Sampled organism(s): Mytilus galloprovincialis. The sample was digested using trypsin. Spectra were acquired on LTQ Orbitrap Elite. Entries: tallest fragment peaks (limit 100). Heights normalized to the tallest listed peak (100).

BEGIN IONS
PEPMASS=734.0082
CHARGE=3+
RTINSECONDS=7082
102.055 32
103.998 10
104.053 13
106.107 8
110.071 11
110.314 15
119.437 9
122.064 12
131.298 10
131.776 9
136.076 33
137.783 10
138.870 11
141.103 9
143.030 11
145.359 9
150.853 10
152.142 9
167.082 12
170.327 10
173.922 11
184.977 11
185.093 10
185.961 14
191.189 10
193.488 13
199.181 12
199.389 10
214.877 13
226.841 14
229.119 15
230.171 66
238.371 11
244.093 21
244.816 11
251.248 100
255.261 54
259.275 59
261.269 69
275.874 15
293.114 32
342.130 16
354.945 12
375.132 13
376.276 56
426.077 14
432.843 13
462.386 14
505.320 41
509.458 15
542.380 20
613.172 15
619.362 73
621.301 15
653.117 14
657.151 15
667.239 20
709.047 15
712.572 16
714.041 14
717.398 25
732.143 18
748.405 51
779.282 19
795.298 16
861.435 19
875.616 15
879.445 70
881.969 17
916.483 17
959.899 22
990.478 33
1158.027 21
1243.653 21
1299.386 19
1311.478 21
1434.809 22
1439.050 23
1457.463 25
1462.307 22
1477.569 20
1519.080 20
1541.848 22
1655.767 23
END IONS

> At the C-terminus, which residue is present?
Lysine, i.e. K.

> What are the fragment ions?
376.28 [y1], 505.32 [y2], 619.36 [y3], 748.41 [y4], 879.45 [y5], 293.11 [b2], 667.24 [b5], 795.30 [b6], 861.44 [y5-H2O], 990.48 [y6-NH3], 375.13 [internal EMN], 102.06 [Imm-E], 104.05 [Imm-M], 136.08 [Imm-Y], 230.17 [tag ion]

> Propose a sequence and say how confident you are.
- YEMNEQVEGLQMENEK[+229.1629]: secure

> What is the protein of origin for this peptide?
Rootletin (MGAL_10B030738, A0A8B6DTX0), residues 652 to 667.

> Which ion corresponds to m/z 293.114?
The ion at m/z 293.114 is b2, corresponding to the first 2 residues (YE), charge 1+.

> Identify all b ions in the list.
b2, b5 and b6.